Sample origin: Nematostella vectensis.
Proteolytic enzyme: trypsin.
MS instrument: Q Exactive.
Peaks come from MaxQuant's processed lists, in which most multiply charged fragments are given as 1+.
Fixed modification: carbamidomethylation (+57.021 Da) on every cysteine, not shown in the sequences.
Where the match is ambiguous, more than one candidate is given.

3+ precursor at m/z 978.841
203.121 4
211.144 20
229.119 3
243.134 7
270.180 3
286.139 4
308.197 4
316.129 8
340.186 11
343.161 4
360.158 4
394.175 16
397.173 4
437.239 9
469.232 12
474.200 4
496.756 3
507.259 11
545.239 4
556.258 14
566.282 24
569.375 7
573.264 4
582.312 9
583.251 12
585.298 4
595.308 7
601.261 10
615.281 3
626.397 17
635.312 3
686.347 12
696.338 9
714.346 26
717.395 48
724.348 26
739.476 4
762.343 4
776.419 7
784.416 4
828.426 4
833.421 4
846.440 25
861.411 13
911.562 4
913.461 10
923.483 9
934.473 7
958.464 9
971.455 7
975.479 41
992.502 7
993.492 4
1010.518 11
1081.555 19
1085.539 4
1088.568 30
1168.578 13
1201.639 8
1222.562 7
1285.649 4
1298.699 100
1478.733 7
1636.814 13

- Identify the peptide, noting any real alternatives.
    ASPPIEEPLFSPLEEPLLEEPLLCSK, confident

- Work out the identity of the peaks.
  211.144 internal PI, 243.134 internal IE, 308.197 internal PPI, 340.186 internal PIE, 394.175 y3, 437.239 internal PPIE, 469.232 internal PIEE, 507.259 y4, 566.282 internal PPIEE, 582.312 internal PLLEE, 595.308 b6, 717.395 y6, 724.348 b7, 828.426 y7-H2O, 846.440 y7, 958.464 y8-NH3, 975.479 y8, 992.502 y17-NH3++, 1081.555 b10, 1088.568 y9, 1168.578 b11, 1201.639 y10, 1298.699 y11, 1636.814 b15